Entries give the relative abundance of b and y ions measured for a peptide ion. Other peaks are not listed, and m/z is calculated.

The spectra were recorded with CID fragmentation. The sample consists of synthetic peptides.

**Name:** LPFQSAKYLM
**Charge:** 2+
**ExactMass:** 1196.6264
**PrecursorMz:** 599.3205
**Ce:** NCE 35
m/e,intensity,Annotation
211.144,7,b2
263.142,16,y2
313.173,4,y5(2+)
358.213,9,b3
426.206,5,y3
468.253,35,b8(2+)
486.271,32,b4
494.252,16,y8(2+)
524.795,68,b9(2+)
542.778,100,y9(2+)
554.301,14,y4
573.303,11,b5
625.338,14,y5
644.340,14,b6
712.370,39,y6
772.435,40,b7
840.428,16,y7
935.499,39,b8
987.497,26,y8
1048.583,42,b9
1084.550,4,y9
END

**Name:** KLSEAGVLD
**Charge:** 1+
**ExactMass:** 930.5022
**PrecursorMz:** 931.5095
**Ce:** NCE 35
m/e,intensity,Annotation
329.218,1,b3
458.261,7,b4
474.256,1,y5
529.298,11,b5
586.320,5,b6
603.298,2,y6
685.388,85,b7
690.330,4,y7
798.472,100,b8
803.415,4,y8
END

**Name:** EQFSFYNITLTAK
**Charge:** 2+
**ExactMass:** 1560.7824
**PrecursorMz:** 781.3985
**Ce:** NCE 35
m/e,intensity,Annotation
258.108,2,b2
319.198,7,y3
405.177,1,b3
432.282,6,y4
492.209,1,b4
533.329,16,y5
639.277,7,b5
646.413,7,y6
652.848,34,y11(2+)
716.877,2,y12(2+)
760.456,29,y7
802.341,2,b6
916.384,2,b7
923.520,100,y8
1029.468,2,b8
1070.588,20,y9
1130.515,5,b9
1157.620,16,y10
1243.599,2,b10
1304.688,17,y11
1415.684,2,b12
END

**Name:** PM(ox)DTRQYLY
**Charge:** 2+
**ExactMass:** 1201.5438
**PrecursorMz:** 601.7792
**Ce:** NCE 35
m/e,intensity,Annotation
182.081,4,y1
245.095,6,b2
295.165,7,y2
309.139,2,b5(2+)
360.122,9,b3
373.169,8,b6(2+)
454.700,61,b7(2+)
458.229,1,y3
461.170,2,b4
479.735,22,y7(2+)
511.242,100,b8(2+)
553.253,2,y8(2+)
586.287,2,y4
617.271,7,b5
742.388,3,y5
745.330,7,b6
843.436,8,y6
908.393,19,b7
958.463,15,y7
1021.477,10,b8
1105.498,4,y8
END

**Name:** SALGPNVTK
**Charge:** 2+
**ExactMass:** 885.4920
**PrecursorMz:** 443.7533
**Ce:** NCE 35
m/e,intensity,Annotation
147.113,2,y1
159.076,17,b2
248.160,5,y2
272.160,19,b3
279.666,2,y5(2+)
329.182,13,b4
364.719,100,y7(2+)
400.237,3,y8(2+)
426.235,1,b5
558.325,28,y5
615.346,80,y6
639.346,4,b7
728.430,60,y7
740.394,4,b8
END